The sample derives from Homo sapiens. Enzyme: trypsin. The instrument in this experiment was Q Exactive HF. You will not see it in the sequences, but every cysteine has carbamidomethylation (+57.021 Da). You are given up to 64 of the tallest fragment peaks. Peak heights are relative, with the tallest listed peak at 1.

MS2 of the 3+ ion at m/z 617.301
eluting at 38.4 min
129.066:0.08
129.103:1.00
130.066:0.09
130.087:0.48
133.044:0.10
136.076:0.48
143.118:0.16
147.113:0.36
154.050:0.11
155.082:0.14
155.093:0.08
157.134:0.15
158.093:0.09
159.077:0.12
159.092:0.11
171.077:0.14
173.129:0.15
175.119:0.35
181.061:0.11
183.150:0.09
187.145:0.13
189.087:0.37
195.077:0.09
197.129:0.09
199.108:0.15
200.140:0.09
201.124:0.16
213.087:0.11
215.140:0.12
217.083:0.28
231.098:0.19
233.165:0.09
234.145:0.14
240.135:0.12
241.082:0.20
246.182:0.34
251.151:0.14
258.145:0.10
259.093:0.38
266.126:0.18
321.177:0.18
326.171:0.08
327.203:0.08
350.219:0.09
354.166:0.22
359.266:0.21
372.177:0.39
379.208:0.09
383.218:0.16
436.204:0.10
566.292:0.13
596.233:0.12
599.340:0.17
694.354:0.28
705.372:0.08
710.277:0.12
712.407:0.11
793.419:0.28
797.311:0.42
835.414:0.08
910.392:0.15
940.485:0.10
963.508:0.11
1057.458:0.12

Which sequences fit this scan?
SEVLHQVFISNCDSSK
Match probability: 99%

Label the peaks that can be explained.
y1-H2O 129.103 | y1-NH3 130.087 | Imm-C(cam) 133.044 | y1 147.113 | a2 189.087 | b2 217.083 | y2 234.145 | y3 321.177 | internal-VLH 350.219 | internal-LHQ 379.208 | y4 436.204 | b5 566.292 | y5 596.233 | b6 694.354 | y6 710.277 | b7 793.419 | y7 797.311 | y8 910.392 | b8 940.485 | y9 1057.458

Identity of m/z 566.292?
The peak at m/z 566.292 is assigned to b5, which represents the first 5 residues (SEVLH), charge 1+.

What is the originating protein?
N-acetylgalactosaminyltransferase 7 (GALNT7, Q86SF2), residues 629 to 644.

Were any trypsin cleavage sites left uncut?
Count: 0.

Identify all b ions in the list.
b2, b5, b6, b7 and b8.